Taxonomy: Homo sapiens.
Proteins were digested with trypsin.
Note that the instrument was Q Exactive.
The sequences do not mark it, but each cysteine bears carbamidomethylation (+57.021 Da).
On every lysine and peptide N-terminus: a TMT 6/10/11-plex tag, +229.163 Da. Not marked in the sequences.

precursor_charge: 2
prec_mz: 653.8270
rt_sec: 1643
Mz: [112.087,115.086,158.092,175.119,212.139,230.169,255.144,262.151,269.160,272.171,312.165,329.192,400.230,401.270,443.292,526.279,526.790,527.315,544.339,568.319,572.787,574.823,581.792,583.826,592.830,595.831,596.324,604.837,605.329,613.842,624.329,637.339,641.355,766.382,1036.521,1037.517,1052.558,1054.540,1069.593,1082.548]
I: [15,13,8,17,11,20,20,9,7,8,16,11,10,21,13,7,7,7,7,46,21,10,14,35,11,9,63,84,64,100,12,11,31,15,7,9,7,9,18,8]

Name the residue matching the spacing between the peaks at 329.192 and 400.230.
The interval measures 71.038 and matches alanine (A), residue mass 71.037.

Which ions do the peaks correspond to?
immonium R-NH3 (112.087) | y1-NH3 (158.092) | y1 (175.119) | cleaved tag (230.169) | y2-NH3 (255.144) | y2 (272.171) | y3-NH3 (312.165) | y3 (329.192) | y4 (400.230) | b2 (443.292) | a3 (544.339) | y6 (568.319) | p-H3PO4²⁺ (604.837) | y7-H3PO4 (637.339) | b4-H3PO4 (641.355) | y8-H3PO4 (766.382)

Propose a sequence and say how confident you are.
GRES(ph)PAAGPR, 99%

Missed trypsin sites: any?
The missed-cleavage count is 1, with no cut after R2.

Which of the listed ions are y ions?
y1, y2, y3, y4 and y6.

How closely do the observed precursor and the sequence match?
Calculated m/z: 653.8270; error: +0.1 ppm.

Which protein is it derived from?
Bromodomain adjacent to zinc finger domain protein 2A (BAZ2A, Q9UIF9), residues 1767 to 1776.